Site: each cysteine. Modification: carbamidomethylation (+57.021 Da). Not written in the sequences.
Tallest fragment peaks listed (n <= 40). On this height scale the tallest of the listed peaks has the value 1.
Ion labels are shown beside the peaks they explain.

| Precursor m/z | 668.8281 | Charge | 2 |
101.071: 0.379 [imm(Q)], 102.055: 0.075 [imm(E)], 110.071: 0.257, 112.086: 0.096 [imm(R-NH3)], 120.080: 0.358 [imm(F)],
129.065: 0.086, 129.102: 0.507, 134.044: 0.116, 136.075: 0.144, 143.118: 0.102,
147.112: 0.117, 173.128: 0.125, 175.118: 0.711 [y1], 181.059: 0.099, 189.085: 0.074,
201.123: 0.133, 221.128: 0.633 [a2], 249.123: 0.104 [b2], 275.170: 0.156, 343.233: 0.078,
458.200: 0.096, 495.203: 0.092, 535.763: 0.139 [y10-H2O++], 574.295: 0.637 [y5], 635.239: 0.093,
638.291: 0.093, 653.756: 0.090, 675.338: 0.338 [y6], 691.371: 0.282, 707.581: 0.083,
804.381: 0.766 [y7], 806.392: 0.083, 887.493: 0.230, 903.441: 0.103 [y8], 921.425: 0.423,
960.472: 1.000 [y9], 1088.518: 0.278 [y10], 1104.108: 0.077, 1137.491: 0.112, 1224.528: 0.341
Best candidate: TFQGVETPSQSR, probability 0.99
PTMs: none
Elemental formula: C56H89N17O21
Error: -0.2 ppm
Matched intensity: 58%
Neutral mass: 1335.642 Da
Residues the ladder does not order: T1-F2, P8-S11

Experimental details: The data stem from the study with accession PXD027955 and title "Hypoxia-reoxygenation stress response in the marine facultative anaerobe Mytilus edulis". The biological material was derived from Mytilus edulis. The sample: material: digestive gland mitochondria; extract: phosphoprotein enrichment; treatment: hypoxia-reoxygenation (10 min anoxia, 15 min reoxygenation). The proteins had been digested by trypsin. The spectra were recorded on Q Exactive.